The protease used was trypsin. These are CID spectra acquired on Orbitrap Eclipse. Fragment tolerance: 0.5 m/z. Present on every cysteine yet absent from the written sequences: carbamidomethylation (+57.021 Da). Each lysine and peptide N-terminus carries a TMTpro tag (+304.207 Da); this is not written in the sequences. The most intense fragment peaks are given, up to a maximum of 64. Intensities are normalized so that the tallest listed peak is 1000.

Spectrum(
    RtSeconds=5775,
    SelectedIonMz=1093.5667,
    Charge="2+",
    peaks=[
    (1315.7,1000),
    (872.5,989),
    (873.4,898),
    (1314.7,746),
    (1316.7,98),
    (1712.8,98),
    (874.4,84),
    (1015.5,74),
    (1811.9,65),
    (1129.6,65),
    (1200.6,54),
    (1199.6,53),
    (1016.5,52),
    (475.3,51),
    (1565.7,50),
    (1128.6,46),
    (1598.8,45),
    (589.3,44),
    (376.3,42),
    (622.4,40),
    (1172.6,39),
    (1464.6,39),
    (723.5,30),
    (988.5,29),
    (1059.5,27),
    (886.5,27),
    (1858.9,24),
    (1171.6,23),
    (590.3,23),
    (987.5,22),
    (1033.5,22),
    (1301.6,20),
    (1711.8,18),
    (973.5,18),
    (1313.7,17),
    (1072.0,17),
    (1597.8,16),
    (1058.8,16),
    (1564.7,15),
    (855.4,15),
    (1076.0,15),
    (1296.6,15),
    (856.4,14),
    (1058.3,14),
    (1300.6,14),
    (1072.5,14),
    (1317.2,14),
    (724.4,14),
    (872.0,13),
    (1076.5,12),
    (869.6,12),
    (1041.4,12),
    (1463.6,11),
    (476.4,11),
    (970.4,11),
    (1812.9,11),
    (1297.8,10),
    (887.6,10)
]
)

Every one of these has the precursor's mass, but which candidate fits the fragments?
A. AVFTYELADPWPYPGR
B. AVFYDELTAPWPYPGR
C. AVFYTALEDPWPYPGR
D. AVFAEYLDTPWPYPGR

AVFTYELADPWPYPGR, candidate A. Matched b and y fragment ions: 20 for A, 10 for B, 14 for C and 11 for D.

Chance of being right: 99%
Fragment ions: 872.5 is y7, 1314.7 is b9, 1015.5 is b6, 1199.6 is b8, 1016.5 is b6 iso1, 475.3 is b2, 1128.6 is b7, 589.3 is y5, 376.3 is b1, 622.4 is b3, 723.5 is b4, 886.5 is b5, 1171.6 is y10, 590.3 is y5 iso1, 1597.8 is b11, 724.4 is b4 iso1, 476.4 is b2 iso1, 887.6 is b5 iso1